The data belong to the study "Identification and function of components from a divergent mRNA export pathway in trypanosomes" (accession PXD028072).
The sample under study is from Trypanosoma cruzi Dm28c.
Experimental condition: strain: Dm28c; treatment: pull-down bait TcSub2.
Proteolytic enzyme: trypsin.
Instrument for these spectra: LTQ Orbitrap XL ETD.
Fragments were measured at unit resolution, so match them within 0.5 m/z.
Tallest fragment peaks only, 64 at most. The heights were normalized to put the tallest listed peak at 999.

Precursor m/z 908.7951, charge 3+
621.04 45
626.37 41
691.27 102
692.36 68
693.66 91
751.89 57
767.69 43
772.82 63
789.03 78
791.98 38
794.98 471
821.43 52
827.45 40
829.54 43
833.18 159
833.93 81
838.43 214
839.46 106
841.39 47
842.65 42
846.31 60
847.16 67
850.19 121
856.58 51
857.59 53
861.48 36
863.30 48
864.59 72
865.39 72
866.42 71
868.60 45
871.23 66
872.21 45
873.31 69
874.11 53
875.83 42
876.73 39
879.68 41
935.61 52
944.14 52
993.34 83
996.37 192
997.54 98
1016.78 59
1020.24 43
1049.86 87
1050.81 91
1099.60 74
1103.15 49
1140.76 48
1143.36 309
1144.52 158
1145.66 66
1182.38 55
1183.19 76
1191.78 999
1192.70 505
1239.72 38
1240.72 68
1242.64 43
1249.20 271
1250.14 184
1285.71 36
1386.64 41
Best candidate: NLDPSVNDEKLKEVFSAFGEVTSAK, confident
Mods: none
Chemical formula: C120H190N30O42
Calculated monoisotopic mass: 2723.3654 Da
Mass error: -0.7 ppm
Intensity explained: 48%
Protein: Polyadenylate-binding protein (TCDM_00069, V5DUJ1)
Protein positions: 190-214
Neutral mass: 2723.363 Da
Ion assignments: {"y7+": 691.27, "y8+": 838.43, "y10+": 996.37, "y12+": 1242.64, "y18++": 993.34, "y19++": 1049.86, "y20++": 1099.60, "y22++": 1191.78, "y22+++": 794.98, "y23++": 1249.20, "y23+++": 833.18, "b6+": 626.37, "y11+ or y21++": 1143.36, "y8+ M+1": 839.46, "y10+ M+1": 997.54}